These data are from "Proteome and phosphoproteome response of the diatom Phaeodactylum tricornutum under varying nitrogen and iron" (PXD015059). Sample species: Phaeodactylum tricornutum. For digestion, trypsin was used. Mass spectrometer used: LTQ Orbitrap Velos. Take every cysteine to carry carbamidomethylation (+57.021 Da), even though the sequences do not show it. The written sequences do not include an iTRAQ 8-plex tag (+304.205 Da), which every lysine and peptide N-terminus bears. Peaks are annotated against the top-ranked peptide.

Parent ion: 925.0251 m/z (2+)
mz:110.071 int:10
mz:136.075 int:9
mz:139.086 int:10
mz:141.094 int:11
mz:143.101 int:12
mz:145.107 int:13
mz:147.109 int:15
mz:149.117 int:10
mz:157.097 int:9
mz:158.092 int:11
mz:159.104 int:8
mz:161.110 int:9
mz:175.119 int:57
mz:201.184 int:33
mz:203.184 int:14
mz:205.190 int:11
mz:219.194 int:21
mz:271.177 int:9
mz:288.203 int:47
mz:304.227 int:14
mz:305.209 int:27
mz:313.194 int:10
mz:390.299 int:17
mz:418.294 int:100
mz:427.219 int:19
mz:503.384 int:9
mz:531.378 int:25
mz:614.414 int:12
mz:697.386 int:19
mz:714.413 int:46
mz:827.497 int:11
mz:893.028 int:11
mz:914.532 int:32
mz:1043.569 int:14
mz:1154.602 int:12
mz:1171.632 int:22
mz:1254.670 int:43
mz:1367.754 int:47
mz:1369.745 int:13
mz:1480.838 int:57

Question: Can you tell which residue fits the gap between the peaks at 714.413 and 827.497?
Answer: Here the gap is 113.084, a match for leucine or isoleucine (L/I) with its residue mass of 113.084.

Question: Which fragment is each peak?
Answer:
- 418.294: b1
- 175.119: y1
- 288.203: y2
- 1367.754: y12-CH4SO
- 714.413: y6
- 1254.670: y11-CH4SO
- 914.532: y8
- 531.378: b2
- 1171.632: y10
- 427.219: internal ESLP
- 697.386: y6-NH3
- 390.299: a1
- 1043.569: y9
- 614.414: b3-CH4SO
- 1154.602: y10-NH3
- 893.028: precursor-CH4SO++
- 158.092: y1-NH3
- 827.497: y7
- 503.384: a2
- 271.177: y2-NH3

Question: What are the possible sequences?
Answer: LLM[Oxidation]QESLPSLELR
Est. probability: 99%

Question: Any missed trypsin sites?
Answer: Missed cleavages: none.

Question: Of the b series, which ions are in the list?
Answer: b1 and b2.

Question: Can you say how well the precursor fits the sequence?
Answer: Theoretical m/z = 925.0239, thus error = +1.2 ppm.